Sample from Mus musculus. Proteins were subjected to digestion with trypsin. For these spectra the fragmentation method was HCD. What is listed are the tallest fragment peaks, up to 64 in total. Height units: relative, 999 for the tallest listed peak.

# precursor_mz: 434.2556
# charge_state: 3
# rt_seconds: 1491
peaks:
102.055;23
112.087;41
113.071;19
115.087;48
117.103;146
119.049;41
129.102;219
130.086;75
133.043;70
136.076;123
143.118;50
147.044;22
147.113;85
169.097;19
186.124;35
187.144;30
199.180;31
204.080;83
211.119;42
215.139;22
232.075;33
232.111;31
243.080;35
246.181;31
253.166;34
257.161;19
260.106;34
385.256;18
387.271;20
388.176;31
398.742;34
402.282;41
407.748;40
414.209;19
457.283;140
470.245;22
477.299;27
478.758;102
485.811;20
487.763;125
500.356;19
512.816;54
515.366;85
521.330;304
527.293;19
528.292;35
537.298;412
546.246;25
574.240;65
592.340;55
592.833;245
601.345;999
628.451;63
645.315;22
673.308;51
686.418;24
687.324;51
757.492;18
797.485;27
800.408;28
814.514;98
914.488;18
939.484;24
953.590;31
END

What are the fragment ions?
147.113 y1+, 246.181 y2+, 402.282 y3+, 515.366 y4+, 628.451 y5+, 757.492 y6+, 814.514 y7+, 485.811 y8++, 521.330 y9++, 601.345 y10++, 260.106 b2+, 673.308 b6+, 528.292 b9++, 129.102 y1-H2O+, 130.086 y1-NH3+, 385.256 y3-NH3+, 797.485 y7-NH3+, 953.590 y8-NH3+, 477.299 y8-NH3++, 512.816 y9-NH3++, 592.340 y10-H2O++, 592.833 y10-NH3++, 232.111 a2+, 645.315 a6+, 204.080 int(C[Carbamidomethyl]A-CO), 232.075 int(C[Carbamidomethyl]A), 388.176 int(C[Carbamidomethyl]AR), 414.209 int(ARGE), 102.055 imm(E), 112.087 imm(R-NH3), 133.043 imm(C(cam))

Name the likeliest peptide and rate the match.
VC[Carbamidomethyl]ARGEIIRVK (confidence 0.99)

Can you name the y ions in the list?
y1, y2, y3, y4, y5, y6, y7, y8, y9 and y10.

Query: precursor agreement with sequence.
Calc. m/z 434.2555, error +0.3 ppm.